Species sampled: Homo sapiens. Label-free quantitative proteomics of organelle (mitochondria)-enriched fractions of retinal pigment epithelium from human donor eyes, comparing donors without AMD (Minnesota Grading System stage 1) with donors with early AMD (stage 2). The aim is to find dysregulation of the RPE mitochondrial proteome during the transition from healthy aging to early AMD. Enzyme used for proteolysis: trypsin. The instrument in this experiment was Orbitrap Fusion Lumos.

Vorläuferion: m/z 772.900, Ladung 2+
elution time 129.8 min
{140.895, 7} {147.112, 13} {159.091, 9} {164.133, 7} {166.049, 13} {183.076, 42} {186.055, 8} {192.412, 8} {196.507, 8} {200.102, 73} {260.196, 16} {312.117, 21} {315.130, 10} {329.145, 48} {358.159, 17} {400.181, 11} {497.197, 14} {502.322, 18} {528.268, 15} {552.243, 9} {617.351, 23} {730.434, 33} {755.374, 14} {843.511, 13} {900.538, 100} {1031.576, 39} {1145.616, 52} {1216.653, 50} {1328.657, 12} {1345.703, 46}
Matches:
* AQEANMGLLDEILK, 0.99
Calculated mass: 1543.7916 Da
Intensity explained: 85%
Bonds covered: 11 of 13
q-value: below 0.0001
Source protein: Alpha-aminoadipic semialdehyde synthase, mitochondrial (AASS, Q9UDR5)
Protein's organism: Homo sapiens
Residues whose order the peaks leave open: A1-Q2, E11-I12
Ions assigned:
y1 147.11
y2 260.20
y4 502.32
y5 617.35
y6 730.43
y7 843.51
y8 900.54
y9 1031.58
y10 1145.62
y11 1216.65
y12 1345.70
b2 200.10
b3 329.15
b4 400.18
b2-NH3 183.08
b3-NH3 312.12
b5-NH3 497.20
int(EAN) 315.13
int(LDE) 358.16